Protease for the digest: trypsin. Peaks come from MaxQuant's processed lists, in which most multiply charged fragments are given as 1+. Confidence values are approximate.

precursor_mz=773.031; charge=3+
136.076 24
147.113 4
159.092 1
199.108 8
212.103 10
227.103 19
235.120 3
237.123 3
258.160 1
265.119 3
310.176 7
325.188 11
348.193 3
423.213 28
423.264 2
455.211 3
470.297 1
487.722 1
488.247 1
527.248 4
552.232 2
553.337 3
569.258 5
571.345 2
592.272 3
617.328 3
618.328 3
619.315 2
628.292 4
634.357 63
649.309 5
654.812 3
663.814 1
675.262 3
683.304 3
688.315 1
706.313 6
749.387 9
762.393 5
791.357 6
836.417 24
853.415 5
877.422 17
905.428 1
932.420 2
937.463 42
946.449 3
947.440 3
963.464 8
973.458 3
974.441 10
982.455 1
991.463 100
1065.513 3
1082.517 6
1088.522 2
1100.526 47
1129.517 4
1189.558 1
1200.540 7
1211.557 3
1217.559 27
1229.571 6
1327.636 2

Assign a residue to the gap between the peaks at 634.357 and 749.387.
Difference 115.030, in line with aspartate (D) (residue mass 115.027).

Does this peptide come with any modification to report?
No, none.

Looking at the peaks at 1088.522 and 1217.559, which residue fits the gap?
The residue matching the gap of 129.037 is glutamate (E), residue mass 129.043.

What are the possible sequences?
#1 WVHPEIDNPEYTSDPNLYK (very strong, 99%)

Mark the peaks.
136.076  imm. Y
147.113  y1
159.092  imm. W
199.108  PE-28 internal
212.103  NP internal
227.103  PE internal
235.120  HP internal
237.123  YT-28 internal
258.160  a2
265.119  YT internal
310.176  y2
325.188  PNL internal
423.213  b3
423.264  y3
455.211  PEID internal
487.722  b8-17^2
488.247  PNLY internal
569.258  PEIDN internal
617.328  y5-17
634.357  y5
649.309  b5
654.812  y11-18^2
663.814  y11^2
749.387  y6
762.393  b6
836.417  y7
877.422  b7
937.463  y8
963.464  a8
973.458  b8-18
974.441  b8-17
991.463  b8
1082.517  y9-18
1088.522  b9
1100.526  y9
1189.558  a10
1200.540  b10-17
1211.557  y10-18
1217.559  b10
1229.571  y10

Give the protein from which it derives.
Calreticulin (LOC113502294, A0A7E5WGW4, Trichoplusia ni), residues 289 to 307.

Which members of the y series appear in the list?
y1, y2, y3, y5, y6, y7, y8, y9, y10 and y11.

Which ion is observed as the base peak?
The identity of the m/z 991.463 peak is b8: the first 8 residues (WVHPEIDN), charge 1+.

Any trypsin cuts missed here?
None were missed.